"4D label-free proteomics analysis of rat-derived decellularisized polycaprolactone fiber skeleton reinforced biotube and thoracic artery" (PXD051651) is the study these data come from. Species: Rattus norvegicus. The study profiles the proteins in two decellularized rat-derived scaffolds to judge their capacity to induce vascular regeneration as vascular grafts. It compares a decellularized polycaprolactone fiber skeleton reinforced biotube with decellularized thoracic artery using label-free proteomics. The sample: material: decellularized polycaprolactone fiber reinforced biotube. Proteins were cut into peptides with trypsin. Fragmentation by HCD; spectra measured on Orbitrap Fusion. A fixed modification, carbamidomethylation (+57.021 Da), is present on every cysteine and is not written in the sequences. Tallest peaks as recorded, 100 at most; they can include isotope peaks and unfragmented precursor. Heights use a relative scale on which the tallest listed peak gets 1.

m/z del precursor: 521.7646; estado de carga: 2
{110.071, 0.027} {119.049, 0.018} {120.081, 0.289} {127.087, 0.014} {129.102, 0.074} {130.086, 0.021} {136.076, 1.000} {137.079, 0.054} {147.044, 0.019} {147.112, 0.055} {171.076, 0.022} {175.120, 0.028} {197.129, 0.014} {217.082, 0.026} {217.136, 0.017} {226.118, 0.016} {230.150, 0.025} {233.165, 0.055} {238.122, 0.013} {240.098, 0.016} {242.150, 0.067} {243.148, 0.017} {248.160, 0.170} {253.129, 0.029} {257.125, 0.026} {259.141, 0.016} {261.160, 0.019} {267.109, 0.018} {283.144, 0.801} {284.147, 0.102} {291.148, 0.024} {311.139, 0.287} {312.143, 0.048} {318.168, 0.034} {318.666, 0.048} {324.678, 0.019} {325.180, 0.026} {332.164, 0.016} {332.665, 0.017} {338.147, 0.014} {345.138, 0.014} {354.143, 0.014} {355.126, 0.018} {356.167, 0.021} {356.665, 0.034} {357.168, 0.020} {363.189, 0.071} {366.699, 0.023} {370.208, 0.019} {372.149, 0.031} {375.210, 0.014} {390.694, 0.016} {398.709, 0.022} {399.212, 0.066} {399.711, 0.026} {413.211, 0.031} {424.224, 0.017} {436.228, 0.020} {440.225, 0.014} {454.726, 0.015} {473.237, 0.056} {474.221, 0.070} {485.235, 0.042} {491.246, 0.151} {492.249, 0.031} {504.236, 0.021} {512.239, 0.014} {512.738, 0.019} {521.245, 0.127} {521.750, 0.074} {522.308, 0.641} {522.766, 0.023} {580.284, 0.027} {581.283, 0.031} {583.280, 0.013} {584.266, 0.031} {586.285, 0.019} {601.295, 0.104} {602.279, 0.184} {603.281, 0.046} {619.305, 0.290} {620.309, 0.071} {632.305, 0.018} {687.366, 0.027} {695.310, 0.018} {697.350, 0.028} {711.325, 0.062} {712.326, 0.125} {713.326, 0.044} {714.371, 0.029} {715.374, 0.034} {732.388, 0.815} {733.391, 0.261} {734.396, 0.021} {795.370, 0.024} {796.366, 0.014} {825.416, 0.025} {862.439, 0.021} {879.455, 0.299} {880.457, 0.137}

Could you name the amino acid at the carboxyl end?
Lysine [K].

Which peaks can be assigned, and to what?
120.081 immonium F; 129.102 y1-H2O; 130.086 y1-NH3; 136.076 immonium Y; 137.079 immonium Y isotope; 147.112 y1; 217.082 internal DT; 230.150 y2-H2O; 233.165 internal FI-CO; 242.150 internal IQ; 248.160 y2; 257.125 internal QQ; 261.160 internal FI; 283.144 a2; 284.147 a2 isotope; 311.139 b2; 312.143 b2 isotope; 345.138 internal QDT; 363.189 y3; 366.699 y6++; 370.208 internal IQQ; 372.149 internal QQD; 424.224 b3; 473.237 y4-H2O; 474.221 y4-NH3; 485.235 internal IQQD; 491.246 y4; 492.249 y4 isotope; 601.295 y5-H2O; 602.279 y5-NH3; 603.281 y5-NH3 isotope; 619.305 y5; 620.309 y5 isotope; 714.371 y6-H2O; 732.388 y6; 733.391 y6 isotope; 734.396 y6 2nd isotope; 795.370 b6; 862.439 y7-NH3; 879.455 y7; 880.457 y7 isotope

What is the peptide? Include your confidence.
YFIQQDTK
Probability correct: 99%

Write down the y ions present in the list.
y1, y2, y3, y4, y5, y6 and y7.